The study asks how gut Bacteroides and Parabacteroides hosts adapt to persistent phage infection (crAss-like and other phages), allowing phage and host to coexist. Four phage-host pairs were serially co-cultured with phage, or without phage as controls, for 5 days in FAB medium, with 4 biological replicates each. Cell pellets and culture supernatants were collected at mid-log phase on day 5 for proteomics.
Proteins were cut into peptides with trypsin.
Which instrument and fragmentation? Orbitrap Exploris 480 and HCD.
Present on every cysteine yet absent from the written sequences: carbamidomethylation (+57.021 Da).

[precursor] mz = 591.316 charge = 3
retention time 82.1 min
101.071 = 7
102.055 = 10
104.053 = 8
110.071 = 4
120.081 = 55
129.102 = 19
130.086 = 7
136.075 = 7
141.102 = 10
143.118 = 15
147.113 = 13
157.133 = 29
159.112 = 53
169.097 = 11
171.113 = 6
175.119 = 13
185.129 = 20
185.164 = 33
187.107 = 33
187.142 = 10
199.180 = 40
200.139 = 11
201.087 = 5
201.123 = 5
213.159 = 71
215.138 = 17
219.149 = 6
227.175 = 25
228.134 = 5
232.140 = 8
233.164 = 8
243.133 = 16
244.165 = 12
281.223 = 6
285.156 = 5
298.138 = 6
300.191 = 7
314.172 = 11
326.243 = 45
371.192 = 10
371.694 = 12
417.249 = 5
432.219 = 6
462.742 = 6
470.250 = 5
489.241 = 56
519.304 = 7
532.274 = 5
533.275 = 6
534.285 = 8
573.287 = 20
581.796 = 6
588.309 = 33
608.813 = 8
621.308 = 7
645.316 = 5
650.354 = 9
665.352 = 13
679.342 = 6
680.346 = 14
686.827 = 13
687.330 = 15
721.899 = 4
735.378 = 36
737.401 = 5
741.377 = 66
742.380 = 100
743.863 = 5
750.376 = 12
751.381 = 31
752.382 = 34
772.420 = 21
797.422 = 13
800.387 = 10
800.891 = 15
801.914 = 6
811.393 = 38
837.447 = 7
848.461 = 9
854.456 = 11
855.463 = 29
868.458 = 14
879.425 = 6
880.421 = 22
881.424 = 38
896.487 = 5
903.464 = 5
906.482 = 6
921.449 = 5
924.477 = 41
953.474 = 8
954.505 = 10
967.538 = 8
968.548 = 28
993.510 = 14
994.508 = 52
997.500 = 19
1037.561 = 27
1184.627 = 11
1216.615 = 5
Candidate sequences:
#1 ELRPDAEILFVGAEGR	high, 99%
Mods: none
Explained intensity: 23%
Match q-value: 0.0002
Measured neutral mass: 1770.926 Da
Residues whose order the peaks leave open: E1-L2, R3-E7, A13-E14
Annotation: 175.119 y1, 232.140 y2, 432.219 y4, 489.241 y5, 588.309 y6, 735.378 y7, 848.461 y8, 243.133 b2, 811.393 b7, 924.477 b8, 462.742 b8^2+, 1037.561 b9, 1184.627 b10, 102.055 a1, 215.138 a2, 896.487 a8, 228.134 internal VGA, 417.249 internal LFVG, 120.081 imm F
Apparently also in the isolation window: ALEAFMASITK/2 at m/z 591.31, with 147.113 y1, 185.129 b2, 314.172 b3, 532.274 b5, 650.354 y6, 797.422 y7, 868.458 y8, 997.500 y9